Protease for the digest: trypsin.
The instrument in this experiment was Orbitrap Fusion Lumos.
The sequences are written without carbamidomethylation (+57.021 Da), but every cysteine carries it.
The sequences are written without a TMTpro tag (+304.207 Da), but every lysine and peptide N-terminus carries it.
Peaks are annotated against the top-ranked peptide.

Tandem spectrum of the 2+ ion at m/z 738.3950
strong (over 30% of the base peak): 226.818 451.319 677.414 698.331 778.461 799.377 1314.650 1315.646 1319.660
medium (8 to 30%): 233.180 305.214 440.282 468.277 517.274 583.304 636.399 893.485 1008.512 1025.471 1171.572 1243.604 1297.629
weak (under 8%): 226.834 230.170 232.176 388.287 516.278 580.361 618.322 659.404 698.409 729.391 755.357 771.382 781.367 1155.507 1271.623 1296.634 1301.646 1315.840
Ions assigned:
451.319	y1 +K
580.361	y2 +E
677.414	y3 +P
778.461	y4 +T
893.485	y5 +D
1008.512	y6 +N[Deamidated]
468.277	b1 +Y
583.304	b2 +N[Deamidated]
698.331	b3 +D
799.377	b4 +T
1025.471	b6 +PE
659.404	y3-18
781.367	b4-18
440.282	a1
771.382	a4
729.391	prec-18^2+
305.214	tag ion
Match: YN[Deamidated]DTPEK
Est. probability: 99%
Runners-up: none
Theoretical neutral mass: 1474.7801 Da
Precursor error: -3.1 ppm
Bond coverage: 6 of 6
Order not shown by the fragments: none